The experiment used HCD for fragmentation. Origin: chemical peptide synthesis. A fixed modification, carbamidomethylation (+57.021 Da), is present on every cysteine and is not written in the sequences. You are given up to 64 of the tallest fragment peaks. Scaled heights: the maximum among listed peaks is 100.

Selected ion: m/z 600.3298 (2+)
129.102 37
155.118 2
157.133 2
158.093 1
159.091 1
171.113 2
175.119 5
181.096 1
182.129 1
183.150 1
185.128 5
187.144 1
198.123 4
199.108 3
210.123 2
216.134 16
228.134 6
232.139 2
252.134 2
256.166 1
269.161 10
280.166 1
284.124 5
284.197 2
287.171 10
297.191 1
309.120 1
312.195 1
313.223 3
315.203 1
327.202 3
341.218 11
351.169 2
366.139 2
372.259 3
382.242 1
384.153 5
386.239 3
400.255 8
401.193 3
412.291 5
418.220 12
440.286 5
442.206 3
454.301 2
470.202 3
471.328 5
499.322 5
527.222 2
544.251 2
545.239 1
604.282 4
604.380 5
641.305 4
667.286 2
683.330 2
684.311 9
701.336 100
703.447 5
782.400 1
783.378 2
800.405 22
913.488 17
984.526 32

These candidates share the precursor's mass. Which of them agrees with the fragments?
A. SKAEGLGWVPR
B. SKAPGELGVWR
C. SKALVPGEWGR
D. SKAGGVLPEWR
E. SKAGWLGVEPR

C. A count of matched b and y ions gives 5 for A, 5 for B, 14 for C, 5 for D and 5 for E.

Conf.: 99%
Peaks accounted for: int AL-28 = 157.133 | y1-17 = 158.093 | W immonium = 159.091 | y1 = 175.119 | int AL = 185.128 | b2-18 = 198.123 | b2-17 = 199.108 | b2 = 216.134 | y2 = 232.139 | b3-18 = 269.161 | int PGE = 284.124 | int ALV = 284.197 | b3 = 287.171 | int KAL = 313.223 | b7^2+ = 327.202 | y6^2+ = 351.169 | a4 = 372.259 | b4-18 = 382.242 | b4 = 400.255 | y3-17 = 401.193 | int KALV = 412.291 | y3 = 418.220 | int PGEW = 470.202 | a5 = 471.328 | b5 = 499.322 | int PGEWG = 527.222 | y5 = 604.282 | y6-18 = 683.330 | y6-17 = 684.311 | y6 = 701.336 | y7-18 = 782.400 | y7-17 = 783.378 | y7 = 800.405 | y8 = 913.488 | y9 = 984.526